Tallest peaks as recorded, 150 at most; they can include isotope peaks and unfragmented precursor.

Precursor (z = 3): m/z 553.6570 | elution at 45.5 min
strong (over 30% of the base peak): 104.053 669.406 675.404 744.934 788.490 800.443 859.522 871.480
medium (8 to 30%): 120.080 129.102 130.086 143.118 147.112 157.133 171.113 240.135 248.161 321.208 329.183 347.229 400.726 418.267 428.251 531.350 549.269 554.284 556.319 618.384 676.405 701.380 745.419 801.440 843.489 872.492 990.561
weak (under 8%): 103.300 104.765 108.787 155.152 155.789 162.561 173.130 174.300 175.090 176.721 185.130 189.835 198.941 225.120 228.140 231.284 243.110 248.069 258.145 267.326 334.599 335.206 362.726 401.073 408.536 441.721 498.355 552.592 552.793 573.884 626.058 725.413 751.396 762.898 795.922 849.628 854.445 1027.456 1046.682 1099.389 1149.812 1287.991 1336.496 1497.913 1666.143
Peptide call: AVQRTLMALGSLAVTK (0.99)
Precursor error: -3.5 ppm; Explained intensity: 71%; Bonds covered: 13 of 15; From protein: Transgelin (TAGLN, Q01995); Residues: 125-140
Peak labels: [(675.404, "y7"), (871.480, "b8"), (800.443, "b7"), (669.406, "b6"), (104.053, "immonium M"), (744.934, "y14++"), (788.490, "y8"), (859.522, "y9"), (143.118, "a2"), (171.113, "b2"), (347.229, "y3"), (157.133, "int AL-CO"), (248.161, "y2"), (618.384, "y6"), (329.183, "int ALGS"), (843.489, "a8"), (418.267, "y4"), (556.319, "b5"), (676.405, "y7 13C"), (400.726, "b7++"), (531.350, "y5"), (990.561, "y10"), (801.440, "b7 13C"), (129.102, "y1-H2O"), (130.086, "y1-NH3"), (147.112, "y1"), (240.135, "int LGS-H2O"), (854.445, "b8-NH3"), (335.206, "b6++"), (258.145, "int LGS"), (185.130, "int AL"), (228.140, "b4++")]

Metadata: The specimen is from Homo sapiens. The data were collected using HCD fragmentation.